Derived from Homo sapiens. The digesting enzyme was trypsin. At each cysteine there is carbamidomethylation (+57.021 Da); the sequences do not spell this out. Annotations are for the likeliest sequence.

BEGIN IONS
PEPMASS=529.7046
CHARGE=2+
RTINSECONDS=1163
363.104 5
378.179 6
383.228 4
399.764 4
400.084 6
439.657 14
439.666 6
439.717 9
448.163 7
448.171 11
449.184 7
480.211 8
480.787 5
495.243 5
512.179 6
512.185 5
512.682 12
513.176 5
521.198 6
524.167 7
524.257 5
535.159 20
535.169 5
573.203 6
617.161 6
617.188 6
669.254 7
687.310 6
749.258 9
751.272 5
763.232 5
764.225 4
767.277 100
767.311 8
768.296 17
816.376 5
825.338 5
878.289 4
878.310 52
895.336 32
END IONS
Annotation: y6-NH3++ = 439.657; y6++ = 448.171; p-NH3++ = 521.198; b3 = 535.159; y5-H2O = 749.258; y5 = 767.277; y6-NH3 = 878.310; y6 = 895.336
ID: YQY(+79.97)FDSR
Confidence: fairly confident, 95%
Calculated mass: 1057.3906 Da
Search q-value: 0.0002
Protein: Transmembrane protein 18 (TMEM18, Q96B42)
Position in protein: 83-89
Residues whose order the peaks leave open: F4-R7